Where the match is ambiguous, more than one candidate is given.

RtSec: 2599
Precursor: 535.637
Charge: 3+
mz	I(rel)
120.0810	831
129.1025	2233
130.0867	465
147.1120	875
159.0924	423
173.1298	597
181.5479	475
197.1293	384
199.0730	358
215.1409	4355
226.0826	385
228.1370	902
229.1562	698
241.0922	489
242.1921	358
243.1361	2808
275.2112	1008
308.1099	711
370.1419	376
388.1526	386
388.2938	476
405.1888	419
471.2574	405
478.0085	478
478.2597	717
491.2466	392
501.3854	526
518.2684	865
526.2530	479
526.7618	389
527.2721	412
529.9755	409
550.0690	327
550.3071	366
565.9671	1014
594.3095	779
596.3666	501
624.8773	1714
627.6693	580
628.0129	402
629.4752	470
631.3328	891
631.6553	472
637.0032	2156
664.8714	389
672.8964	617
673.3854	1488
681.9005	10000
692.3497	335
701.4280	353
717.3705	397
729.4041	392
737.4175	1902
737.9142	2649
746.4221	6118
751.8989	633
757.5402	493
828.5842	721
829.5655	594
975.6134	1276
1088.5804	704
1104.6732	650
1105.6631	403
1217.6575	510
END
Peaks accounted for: y1 +K 147.11, y2 +K 275.21, y3 +L 388.29, y4 +L 501.39, y5 +K 629.48, y6 +Q 757.54, y7 +A 828.58, y9 +EF 1104.67, y10 2+ +S 596.37, y11 2+ +G 624.88, y12 2+ +N 681.90, y13 2+ +E 746.42, b2 +IE 243.14, y1-H2O 129.10, y1-NH3 130.09, y12-H2O 2+ 672.90, y12-NH3 2+ 673.39, y13-H2O 2+ 737.42, y13-NH3 2+ 737.91, a2 215.14, prec-NH3 3+ 529.98, int. ENGS 388.15, imm(F) 120.08
Sequence: IENGSEFAQKLLKK
Est. probability: 0.99
Formula: C72H121N19O22
Monoisotopic mass: 1603.8934 Da
Explained intensity: 64%
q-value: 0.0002
Species: Homo sapiens
Neutral mass: 1603.889 Da
Order not fixed by the main ion series: E6-F7

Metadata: The sample was sourced from Homo sapiens. Protease treatment was omitted before the peptides were measured. Mass spectrometer Orbitrap Eclipse, fragmentation HCD.